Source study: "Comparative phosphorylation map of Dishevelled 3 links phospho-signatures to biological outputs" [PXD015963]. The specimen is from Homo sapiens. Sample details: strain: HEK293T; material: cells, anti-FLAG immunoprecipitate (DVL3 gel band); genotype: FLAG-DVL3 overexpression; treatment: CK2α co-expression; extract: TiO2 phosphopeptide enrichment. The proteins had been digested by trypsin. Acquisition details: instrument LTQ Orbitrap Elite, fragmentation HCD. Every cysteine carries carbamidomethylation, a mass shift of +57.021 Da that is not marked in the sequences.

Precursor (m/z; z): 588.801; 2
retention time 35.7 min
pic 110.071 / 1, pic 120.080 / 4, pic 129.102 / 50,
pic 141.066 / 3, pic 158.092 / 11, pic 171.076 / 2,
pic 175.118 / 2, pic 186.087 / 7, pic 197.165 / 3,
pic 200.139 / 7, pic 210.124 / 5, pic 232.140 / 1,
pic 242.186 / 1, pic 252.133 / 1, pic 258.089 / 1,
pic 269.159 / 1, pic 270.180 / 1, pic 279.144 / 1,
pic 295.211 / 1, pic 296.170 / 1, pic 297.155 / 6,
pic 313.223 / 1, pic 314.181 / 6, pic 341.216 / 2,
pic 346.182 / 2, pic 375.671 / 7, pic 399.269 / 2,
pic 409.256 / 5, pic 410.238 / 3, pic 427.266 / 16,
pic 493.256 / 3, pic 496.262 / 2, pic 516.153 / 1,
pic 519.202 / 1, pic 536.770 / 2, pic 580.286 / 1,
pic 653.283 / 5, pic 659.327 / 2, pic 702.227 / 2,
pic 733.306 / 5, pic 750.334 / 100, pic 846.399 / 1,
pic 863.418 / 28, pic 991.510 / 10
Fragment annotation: 175.118 y1, 232.140 y2, 346.182 y3, 493.256 y4, 653.283 y5, 750.334 y6, 375.671 y6^2+, 863.418 y7, 991.510 y8, 496.262 y8^2+, 186.087 b2, 314.181 b3, 427.266 b4, 733.306 y6-NH3, 846.399 y7-NH3, 296.170 b3-H2O, 297.155 b3-NH3, 409.256 b4-H2O, 410.238 b4-NH3, 158.092 a2, 399.269 a4, 580.286 prec-NH3^2+, 200.139 int AK, 242.186 int KL, 258.089 int PC, 313.223 int AKL, 519.202 int PCFN, 120.080 F immonium
Peptide call: NAKLPCFNGR (almost certain, 99%)
Molecular formula: C50H81N17O14S; Calculated monoisotopic mass: 1175.5870 Da; Share of listed intensity explained: 75%; Backbone bonds with an ion: 8 of 9; Specificity: one end was not made by the enzyme